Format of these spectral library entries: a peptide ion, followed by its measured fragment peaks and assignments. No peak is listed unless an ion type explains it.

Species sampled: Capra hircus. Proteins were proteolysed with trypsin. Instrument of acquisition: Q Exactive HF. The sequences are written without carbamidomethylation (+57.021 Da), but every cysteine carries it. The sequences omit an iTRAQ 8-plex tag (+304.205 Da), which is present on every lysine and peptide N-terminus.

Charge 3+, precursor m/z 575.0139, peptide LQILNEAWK
101.071 100 Imm-Q
102.055 175 Imm-E
159.092 999 Imm-W
244.092 132 int. NE
305.209 179 whole tag
418.289 459 b1
451.315 555 y1
546.351 829 b2
637.396 176 y2
659.434 358 b3
886.570 142 b5
Match probability: 0.99

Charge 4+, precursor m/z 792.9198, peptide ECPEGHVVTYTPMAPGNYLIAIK
110.071 389 Imm-H
136.076 519 Imm-Y
155.082 166 int. PG
229.101 131 int. PM
269.124 656 int. PGN
432.187 299 int. PGNY
434.254 163 b1
451.315 748 y1
507.732 999 b6++
557.266 702 b7++
564.398 410 y2
594.283 146 b2
606.801 568 b8++
635.436 608 y3
648.319 603 b9-H2O++
657.327 351 b9++
729.844 185 b10-H2O++
738.855 144 b10++
748.512 385 y4
780.374 680 b11-H2O++
789.378 327 b11++
820.376 169 b4
837.902 117 b12++
861.601 113 y5
877.402 243 b5
903.425 97 b13++
1014.460 206 b6
1113.530 115 b7
1212.595 131 b8
Match probability: 0.99

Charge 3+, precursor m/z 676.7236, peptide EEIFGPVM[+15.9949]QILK
101.071 196 Imm-Q
127.087 87 int. GP-CO
155.082 146 int. GP
169.134 371 int. PV-CO
197.128 141 int. PV
254.150 69 int. GPV
276.102 232 int. M[+15.9949]Q
305.209 130 whole tag
344.165 118 int. PVM[+15.9949]
389.186 67 int. M[+15.9949]QI
406.253 67 a1
434.251 369 b1
451.315 643 y1
535.298 155 a2
563.294 956 b2
564.397 777 y2
648.385 192 a3
658.369 111 b3-H2O
788.516 92 y4-NH3
795.453 111 a4
823.447 449 b4
880.468 999 b5
1048.597 115 a7
1076.592 236 b7
Match probability: 0.99

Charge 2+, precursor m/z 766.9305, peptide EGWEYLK
102.055 125 Imm-E
136.076 334 Imm-Y
159.091 276 Imm-W
305.209 232 whole tag
420.236 159 y4-NH3++
434.250 999 b1
451.312 724 y1
491.273 414 b2
564.393 190 y2
649.356 398 a3
677.349 424 b3
778.399 151 a4
806.397 884 b4
969.458 448 b5
1082.545 126 b6
1099.587 127 y6
Match probability: 0.98